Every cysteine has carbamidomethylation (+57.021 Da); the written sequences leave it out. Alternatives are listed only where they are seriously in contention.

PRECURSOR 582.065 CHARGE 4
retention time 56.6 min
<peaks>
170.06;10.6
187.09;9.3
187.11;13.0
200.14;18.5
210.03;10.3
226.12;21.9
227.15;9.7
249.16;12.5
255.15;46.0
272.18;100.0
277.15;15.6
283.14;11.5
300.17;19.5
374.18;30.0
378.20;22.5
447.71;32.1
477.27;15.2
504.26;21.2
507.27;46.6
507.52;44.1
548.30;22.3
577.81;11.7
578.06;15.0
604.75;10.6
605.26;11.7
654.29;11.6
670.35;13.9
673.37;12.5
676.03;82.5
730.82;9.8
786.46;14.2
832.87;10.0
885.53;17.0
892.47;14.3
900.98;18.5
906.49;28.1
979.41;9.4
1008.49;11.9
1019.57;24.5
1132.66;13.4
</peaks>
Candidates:
  WLPQQNAAHFLLSTNDKTIK (prob. 90%)
Modified residues: none | Elemental formula: C106H165N29O30 | Calculated mass: 2324.2277 Da | Matched intensity: 45% | Cleavages seen: 5 of 19 | From protein: Serine/threonine-protein phosphatase 2A 55 kDa regulatory subunit B delta isoform (PPP2R2D, Q66LE6) | Residues: 107-126 | Protein's organism: Homo sapiens | Neutral mass: 2324.231 Da | Stretches of unproven order: W1-L2, P3-Q4, Q5-F10, S13-K20
Matched peaks: 906.49 is y8, 1019.57 is y9 +L, 1132.66 is y10 +L, 900.98 is y16^2, 676.03 is y18^3 +PQ, 300.17 is b2 +WL, 892.47 is y16-NH3^2, 507.27 is b4-H2O, 272.18 is a2, 577.81 is parent-NH3^4, 226.12 is int. PQ, 578.06 is parent-NH3^4 iso1

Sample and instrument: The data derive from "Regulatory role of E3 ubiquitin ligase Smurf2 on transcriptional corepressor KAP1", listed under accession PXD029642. Sample species: Homo sapiens. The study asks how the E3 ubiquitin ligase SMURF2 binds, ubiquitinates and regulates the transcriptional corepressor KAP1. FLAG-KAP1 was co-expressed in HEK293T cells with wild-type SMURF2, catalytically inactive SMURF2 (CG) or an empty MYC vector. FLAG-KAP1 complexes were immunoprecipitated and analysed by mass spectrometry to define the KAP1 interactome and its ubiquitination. Conditions of this sample: strain: HEK293T; material: cells; genotype: FLAG-KAP1 overexpression. Enzyme: trypsin. Instrument: Q Exactive (fragmentation by HCD).